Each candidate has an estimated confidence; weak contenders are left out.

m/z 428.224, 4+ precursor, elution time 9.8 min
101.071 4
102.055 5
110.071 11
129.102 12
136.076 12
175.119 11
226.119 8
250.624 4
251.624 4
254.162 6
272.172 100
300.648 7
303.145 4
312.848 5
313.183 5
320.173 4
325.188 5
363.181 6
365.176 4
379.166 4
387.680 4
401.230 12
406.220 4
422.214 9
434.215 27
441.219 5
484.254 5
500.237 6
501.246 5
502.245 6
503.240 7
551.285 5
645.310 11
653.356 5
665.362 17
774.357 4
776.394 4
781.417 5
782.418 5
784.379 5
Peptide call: YRNPNEPQVKPDPR
Reliability: 0.99
Mods: none; Explained intensity: 67%; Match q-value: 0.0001; Taxon: Akkermansia muciniphila; Neutral mass: 1708.867 Da; Order not shown by the fragments: Y1-R2, P4-N5, P7-Q8, V9-K10, P11-D12
Matched peaks: 101.071 Imm-Q, 102.055 Imm-E, 136.076 Imm-Y, 175.119 y1, 226.119 internal-PQ, 254.162 y2-H2O, 272.172 y2, 303.145 b2-NH3, 312.848 y8+++, 313.183 y8+++ isotope, 320.173 b2, 325.188 internal-PQV, 379.166 b6-NH3++, 387.680 b6++, 406.220 a3, 434.215 b3, 484.254 y4, 500.237 b8++, 645.310 b5, 665.362 internal-PQVKPD, 774.357 b6

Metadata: Sample origin: Akkermansia muciniphila ATCC BAA-835. Experimental condition: strain: MucT (ATCC BAA-835); material: cells; medium: basal medium; treatment: vehicle control; time: 21 h. Digest: trypsin. How were the spectra acquired? On Orbitrap Exploris 480, using HCD.